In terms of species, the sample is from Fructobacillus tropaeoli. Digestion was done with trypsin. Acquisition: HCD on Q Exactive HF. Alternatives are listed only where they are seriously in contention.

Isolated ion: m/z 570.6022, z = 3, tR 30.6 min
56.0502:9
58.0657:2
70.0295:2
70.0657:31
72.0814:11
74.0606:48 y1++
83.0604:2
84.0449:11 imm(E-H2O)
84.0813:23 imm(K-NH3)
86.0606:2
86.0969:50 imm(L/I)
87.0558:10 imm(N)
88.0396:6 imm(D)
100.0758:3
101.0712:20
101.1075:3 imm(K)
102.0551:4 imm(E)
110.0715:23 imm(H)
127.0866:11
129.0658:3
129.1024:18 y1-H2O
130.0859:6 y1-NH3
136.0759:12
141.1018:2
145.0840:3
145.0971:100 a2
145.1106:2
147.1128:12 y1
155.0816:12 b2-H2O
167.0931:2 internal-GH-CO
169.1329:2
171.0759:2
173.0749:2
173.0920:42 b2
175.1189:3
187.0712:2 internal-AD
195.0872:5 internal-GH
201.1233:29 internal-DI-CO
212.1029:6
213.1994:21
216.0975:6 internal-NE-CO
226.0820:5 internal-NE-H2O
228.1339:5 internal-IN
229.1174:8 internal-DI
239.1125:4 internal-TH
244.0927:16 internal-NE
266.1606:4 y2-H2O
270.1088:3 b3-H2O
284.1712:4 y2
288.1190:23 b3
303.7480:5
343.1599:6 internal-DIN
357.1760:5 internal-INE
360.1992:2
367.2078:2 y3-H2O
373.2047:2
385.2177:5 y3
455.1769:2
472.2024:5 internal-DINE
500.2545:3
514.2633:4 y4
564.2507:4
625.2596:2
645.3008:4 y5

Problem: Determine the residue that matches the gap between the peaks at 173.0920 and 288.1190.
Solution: A gap of 115.0270 fits aspartate (D), residue mass 115.0269.

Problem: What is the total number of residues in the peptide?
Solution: Residue count: 15.

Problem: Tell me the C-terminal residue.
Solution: K = lysine.

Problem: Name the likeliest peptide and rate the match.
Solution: TADINELNGHMETHK
Confidence in the match: 0.99

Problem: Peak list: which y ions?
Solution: y1, y2, y3, y4 and y5.

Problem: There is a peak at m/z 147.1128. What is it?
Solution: m/z 147.1128: y1, the last residue (K), charge 1+.

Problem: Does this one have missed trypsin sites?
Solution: No site was missed.

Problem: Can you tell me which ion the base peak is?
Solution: Peak at m/z 145.0971, assigned a2: the first 2 residues (TA), charge 1+, minus CO.